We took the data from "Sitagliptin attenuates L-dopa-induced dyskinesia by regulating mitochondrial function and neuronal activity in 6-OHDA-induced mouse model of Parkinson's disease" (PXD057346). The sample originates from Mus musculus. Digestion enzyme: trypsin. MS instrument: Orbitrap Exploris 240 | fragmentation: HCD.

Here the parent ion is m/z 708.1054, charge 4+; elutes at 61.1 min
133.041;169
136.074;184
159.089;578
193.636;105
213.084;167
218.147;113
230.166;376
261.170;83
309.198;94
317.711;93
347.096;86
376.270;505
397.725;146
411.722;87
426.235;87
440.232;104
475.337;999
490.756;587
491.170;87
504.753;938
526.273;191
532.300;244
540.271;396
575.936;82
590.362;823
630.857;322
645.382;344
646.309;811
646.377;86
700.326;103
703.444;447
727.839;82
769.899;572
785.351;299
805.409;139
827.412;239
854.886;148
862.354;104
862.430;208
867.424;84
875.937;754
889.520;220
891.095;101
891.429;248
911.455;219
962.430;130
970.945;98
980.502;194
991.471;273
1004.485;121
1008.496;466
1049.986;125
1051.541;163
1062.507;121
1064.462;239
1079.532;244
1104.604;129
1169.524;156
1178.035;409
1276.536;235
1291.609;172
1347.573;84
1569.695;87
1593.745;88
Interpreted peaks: {"376.270": "y1 +K(tmt)", "475.337": "y2 +V", "590.362": "y3 +D", "703.444": "y4 +L", "889.520": "y5 +W", "1104.604": "y7 +SQ", "630.857": "y8++ +R", "769.899": "y10++ +YD", "827.412": "y11++ +D", "875.937": "y12++ +P", "911.455": "y13++ +A", "1004.485": "y15++ +GE", "193.636": "b1++ +(tmt)-R", "411.722": "b4++ +YIC(cam)", "440.232": "b5++ +G", "1008.496": "b6 +E", "504.753": "b6++", "1079.532": "b7 +A", "540.271": "b7++", "1291.609": "b9 +PD", "646.309": "b9++", "727.839": "b10++ +Y", "1569.695": "b11 +D", "785.351": "b11++", "575.936": "b12+++ +R", "970.945": "b14++ +SQ", "1178.035": "b17++ +WLD", "867.424": "y12-NH3++", "532.300": "b2-NH3", "645.382": "b3-NH3", "805.409": "b4-NH3", "862.430": "b5-NH3", "991.471": "b6-NH3", "1062.507": "b7-NH3", "854.886": "b12-NH3++", "962.430": "b14-NH3++", "1169.524": "b17-NH3++", "980.502": "a6", "1051.541": "a7", "213.084": "int(PD)", "347.096": "int(C(cam)GE)", "491.170": "int(PDYD)", "133.041": "immonium C(cam)", "136.074": "immonium Y", "159.089": "immonium W", "230.166": "intact tag"}
Peptide candidates:
1) (tmt)-RYIC(cam)GEAPDYDRSQWLDVK(tmt) (99%)
Modified residues: a TMT 6/10/11-plex tag on the N-terminus, carbamidomethylation on C4 and a TMT 6/10/11-plex tag on K19 | Mass error: -14.0 ppm | Share of listed intensity explained: 83% | Cleavages seen: 15 of 18 | Species: Mus musculus | Residues the ladder does not order: Y2-C4, S13-Q14